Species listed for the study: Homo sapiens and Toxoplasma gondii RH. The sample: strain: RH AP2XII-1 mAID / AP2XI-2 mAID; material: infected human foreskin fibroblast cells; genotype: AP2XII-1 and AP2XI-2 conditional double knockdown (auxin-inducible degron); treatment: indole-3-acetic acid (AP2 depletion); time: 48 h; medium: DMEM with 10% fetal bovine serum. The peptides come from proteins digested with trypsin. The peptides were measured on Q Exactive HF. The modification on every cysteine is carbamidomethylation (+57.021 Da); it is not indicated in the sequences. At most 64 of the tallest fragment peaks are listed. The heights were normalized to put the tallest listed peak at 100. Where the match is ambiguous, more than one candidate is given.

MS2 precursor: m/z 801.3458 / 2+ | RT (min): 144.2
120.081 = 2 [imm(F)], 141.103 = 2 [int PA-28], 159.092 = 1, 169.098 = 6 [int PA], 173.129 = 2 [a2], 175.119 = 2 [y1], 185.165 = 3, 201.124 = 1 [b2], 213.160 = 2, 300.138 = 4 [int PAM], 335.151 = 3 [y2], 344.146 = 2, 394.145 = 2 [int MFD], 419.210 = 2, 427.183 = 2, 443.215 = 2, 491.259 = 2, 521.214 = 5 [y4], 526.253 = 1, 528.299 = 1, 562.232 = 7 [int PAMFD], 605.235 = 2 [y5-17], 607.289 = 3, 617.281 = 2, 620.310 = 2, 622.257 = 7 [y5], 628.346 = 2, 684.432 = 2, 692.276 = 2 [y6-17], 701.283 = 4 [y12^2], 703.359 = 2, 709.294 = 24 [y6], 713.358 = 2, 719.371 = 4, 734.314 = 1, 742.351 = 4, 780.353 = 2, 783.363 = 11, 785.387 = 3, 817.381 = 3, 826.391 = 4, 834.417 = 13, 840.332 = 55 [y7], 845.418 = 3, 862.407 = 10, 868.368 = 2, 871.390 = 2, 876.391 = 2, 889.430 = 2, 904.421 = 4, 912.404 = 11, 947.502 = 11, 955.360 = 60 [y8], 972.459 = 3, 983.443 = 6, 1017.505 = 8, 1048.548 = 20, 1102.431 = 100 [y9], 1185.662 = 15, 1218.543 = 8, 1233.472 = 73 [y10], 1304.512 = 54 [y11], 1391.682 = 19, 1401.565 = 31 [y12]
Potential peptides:
1) SLPAMFDMSTGECR (0.99)
Modified residues: only the fixed ones
Chemical formula: C65H104N18O23S3
Theoretical neutral mass: 1600.6684 Da
Precursor mass error: +5.4 ppm
Share of listed intensity explained: 69%
Backbone bonds with an ion: 11 of 13
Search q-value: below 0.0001
Taxon: Toxoplasma gondii
Residues whose order the peaks leave open: S1-L2, G11-E12